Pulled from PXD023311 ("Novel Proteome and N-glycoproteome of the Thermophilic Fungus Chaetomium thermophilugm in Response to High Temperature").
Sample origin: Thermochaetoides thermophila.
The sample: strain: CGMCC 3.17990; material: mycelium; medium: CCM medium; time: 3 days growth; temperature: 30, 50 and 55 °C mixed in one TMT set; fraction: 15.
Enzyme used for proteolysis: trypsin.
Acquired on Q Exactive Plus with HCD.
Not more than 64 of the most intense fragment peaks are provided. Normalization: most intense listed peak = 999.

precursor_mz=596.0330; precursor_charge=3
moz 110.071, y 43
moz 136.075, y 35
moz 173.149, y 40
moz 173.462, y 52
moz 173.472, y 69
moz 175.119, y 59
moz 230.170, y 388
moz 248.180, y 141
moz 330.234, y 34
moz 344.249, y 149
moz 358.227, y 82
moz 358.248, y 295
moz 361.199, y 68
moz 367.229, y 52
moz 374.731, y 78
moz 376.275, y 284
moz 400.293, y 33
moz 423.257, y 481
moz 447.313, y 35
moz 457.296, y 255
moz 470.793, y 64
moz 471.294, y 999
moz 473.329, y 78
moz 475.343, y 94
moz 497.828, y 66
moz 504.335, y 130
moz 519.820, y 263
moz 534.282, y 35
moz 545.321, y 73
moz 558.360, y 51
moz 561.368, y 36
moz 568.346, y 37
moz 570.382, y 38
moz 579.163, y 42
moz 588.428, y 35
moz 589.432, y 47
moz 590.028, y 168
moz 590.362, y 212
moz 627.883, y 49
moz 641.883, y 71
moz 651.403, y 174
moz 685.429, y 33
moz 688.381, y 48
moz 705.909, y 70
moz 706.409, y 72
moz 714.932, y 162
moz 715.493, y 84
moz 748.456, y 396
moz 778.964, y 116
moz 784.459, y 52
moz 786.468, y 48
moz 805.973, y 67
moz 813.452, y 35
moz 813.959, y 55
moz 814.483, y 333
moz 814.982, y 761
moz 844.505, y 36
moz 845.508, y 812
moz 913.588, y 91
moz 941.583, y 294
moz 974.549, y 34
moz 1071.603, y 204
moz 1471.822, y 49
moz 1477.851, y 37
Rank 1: (tmt)-QK(tmt)PEPPFQK(tmt)
Confidence: 99%
Mods: a TMT 6/10/11-plex tag on the N-terminus, a TMT 6/10/11-plex tag on K2 and a TMT 6/10/11-plex tag on K9; Theoretical neutral mass: 1785.0757 Da; Precursor error: +0.8 ppm; Share of listed intensity explained: 63%; Protein match: Chromatin modification-related protein EAF3 (CTHT_0015920, G0S243); Location: 6-14; Protein's organism: Chaetomium thermophilum; Precursor neutral mass: 1785.077 Da; Order taken from the database: none
Fragment matches:
moz 110.071, y 43, label ?
moz 136.075, y 35, label ?
moz 173.149, y 40, label ?
moz 173.462, y 52, label ?
moz 173.472, y 69, label ?
moz 175.119, y 59, label ?
moz 230.170, y 388, label cleaved tag
moz 248.180, y 141, label ?
moz 330.234, y 34, label a1
moz 344.249, y 149, label ?
moz 358.227, y 82, label b1
moz 358.248, y 295, label b2 2+
moz 361.199, y 68, label ?
moz 367.229, y 52, label ?
moz 374.731, y 78, label y4 2+
moz 376.275, y 284, label y1
moz 400.293, y 33, label ?
moz 423.257, y 481, label y5 2+
moz 447.313, y 35, label ?
moz 457.296, y 255, label ?
moz 470.793, y 64, label ?
moz 471.294, y 999, label b4 2+
moz 473.329, y 78, label ?
moz 475.343, y 94, label ?
moz 497.828, y 66, label ?
moz 504.335, y 130, label y2
moz 519.820, y 263, label b5 2+
moz 534.282, y 35, label ?
moz 545.321, y 73, label ?
moz 558.360, y 51, label ?
moz 561.368, y 36, label ?
moz 568.346, y 37, label b6 2+
moz 570.382, y 38, label ?
moz 579.163, y 42, label ?
moz 588.428, y 35, label ?
moz 589.432, y 47, label ?
moz 590.028, y 168, label precursor-H2O 3+
moz 590.362, y 212, label precursor-NH3 3+
moz 627.883, y 49, label ?
moz 641.883, y 71, label b7 2+
moz 651.403, y 174, label y3
moz 685.429, y 33, label ?
moz 688.381, y 48, label ?
moz 705.909, y 70, label b8 2+
moz 706.409, y 72, label b8 2+ M+1
moz 714.932, y 162, label y8 2+
moz 715.493, y 84, label ?
moz 748.456, y 396, label y4
moz 778.964, y 116, label ?
moz 784.459, y 52, label ?
moz 786.468, y 48, label ?
moz 805.973, y 67, label ?
moz 813.452, y 35, label ?
moz 813.959, y 55, label ?
moz 814.483, y 333, label ?
moz 814.982, y 761, label ?
moz 844.505, y 36, label ?
moz 845.508, y 812, label y5
moz 913.588, y 91, label a4
moz 941.583, y 294, label b4
moz 974.549, y 34, label y6
moz 1071.603, y 204, label y7
moz 1471.822, y 49, label ?
moz 1477.851, y 37, label ?